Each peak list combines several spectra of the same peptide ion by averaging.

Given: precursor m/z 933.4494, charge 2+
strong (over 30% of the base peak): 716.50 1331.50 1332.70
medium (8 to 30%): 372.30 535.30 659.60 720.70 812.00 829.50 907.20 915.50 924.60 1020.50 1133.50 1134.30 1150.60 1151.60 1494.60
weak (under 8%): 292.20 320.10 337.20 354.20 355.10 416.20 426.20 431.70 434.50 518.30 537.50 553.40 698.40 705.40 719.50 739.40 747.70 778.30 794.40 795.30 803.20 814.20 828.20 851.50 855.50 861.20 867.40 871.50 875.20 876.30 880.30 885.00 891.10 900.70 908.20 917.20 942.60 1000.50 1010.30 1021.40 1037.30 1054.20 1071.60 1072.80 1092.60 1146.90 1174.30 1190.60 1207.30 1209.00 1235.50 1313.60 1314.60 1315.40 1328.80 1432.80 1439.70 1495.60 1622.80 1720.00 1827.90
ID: NEQYPYEILGPQGTEK, probability 0.99
Monoisotopic mass: 1864.8843 Da
From protein: Protein transport protein sec1 (sec1, O94590)
Position in protein: 260-275
Fragment assignments: 659.60 y6+; 716.50 y7+ +G; 829.50 y8+ +L; 942.60 y9+ +I; 1071.60 y10+ +E; 1331.50 y12+ +PY; 1494.60 y13+ +Y; 812.00 y14++ +Q; 372.30 b3+ +NEQ; 535.30 b4+ +Y; 1150.60 b9+; 1432.80 b12+ +GPQ; 698.40 y7-H2O+; 1313.60 y12-H2O+; 354.20 b3-H2O+; 355.10 b3-NH3+; 518.30 b4-NH3+; 778.30 b6-NH3+; 907.20 b7-NH3+; 1020.50 b8-NH3+; 1133.50 b9-NH3+; 1190.60 b10-NH3+; 908.20 b7-NH3+ iso1; 1021.40 b8-NH3+ iso1; 1134.30 b9-NH3+ iso1; 1151.60 b9+ iso1; 1314.60 y12-H2O+ iso1; 1332.70 y12+ iso1; 1495.60 y13+ iso1

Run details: The sample analysed here came from Schizosaccharomyces pombe. Fragmentation = CID. Fragment masses are of low resolution, good to about 0.5 m/z.